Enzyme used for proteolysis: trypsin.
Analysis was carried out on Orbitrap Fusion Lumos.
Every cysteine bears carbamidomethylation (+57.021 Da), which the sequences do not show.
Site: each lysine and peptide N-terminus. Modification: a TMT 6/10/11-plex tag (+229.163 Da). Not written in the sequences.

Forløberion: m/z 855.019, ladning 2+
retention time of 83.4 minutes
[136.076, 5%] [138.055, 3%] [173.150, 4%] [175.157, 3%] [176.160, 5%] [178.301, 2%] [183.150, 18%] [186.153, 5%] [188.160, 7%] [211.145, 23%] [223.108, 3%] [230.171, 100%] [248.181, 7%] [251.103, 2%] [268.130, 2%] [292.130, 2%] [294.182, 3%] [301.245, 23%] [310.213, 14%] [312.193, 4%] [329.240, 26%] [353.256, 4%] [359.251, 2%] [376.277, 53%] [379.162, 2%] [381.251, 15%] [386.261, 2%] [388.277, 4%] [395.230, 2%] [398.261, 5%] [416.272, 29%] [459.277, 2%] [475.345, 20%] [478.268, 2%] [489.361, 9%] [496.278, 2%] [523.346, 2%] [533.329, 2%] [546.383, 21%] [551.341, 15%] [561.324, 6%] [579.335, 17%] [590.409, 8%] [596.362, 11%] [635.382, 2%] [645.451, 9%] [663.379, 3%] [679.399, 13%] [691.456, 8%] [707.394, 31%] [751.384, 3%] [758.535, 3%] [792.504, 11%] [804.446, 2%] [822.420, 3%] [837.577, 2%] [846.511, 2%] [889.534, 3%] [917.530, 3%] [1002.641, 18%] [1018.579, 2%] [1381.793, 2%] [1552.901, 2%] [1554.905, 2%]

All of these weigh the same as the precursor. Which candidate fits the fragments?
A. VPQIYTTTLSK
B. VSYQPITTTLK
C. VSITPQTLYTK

Candidate B. The counts of b and y ions that match are 2 for A, 13 for B and 3 for C.

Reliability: 99%
Peak assignments: 136.08: immonium Y; 183.15: internal-PI-CO; 211.15: internal-PI; 223.11: internal-SY-CO; 230.17: cleaved tag; 251.10: internal-SY; 292.13: internal-YQ; 294.18: internal-PIT-H2O; 301.25: a1; 312.19: internal-PIT; 329.24: b1; 359.25: y1-NH3; 376.28: y1; 379.16: internal-SYQ; 388.28: a2; 398.26: b2-H2O; 416.27: b2; 489.36: y2; 551.34: a3; 561.32: b3-H2O; 579.34: b3; 590.41: y3; 679.40: a4; 691.46: y4; 707.39: b4; 792.50: y5; 804.45: b5; 846.51: prec-NH3^2+; 889.53: a6; 917.53: b6; 1002.64: y7; 1018.58: b7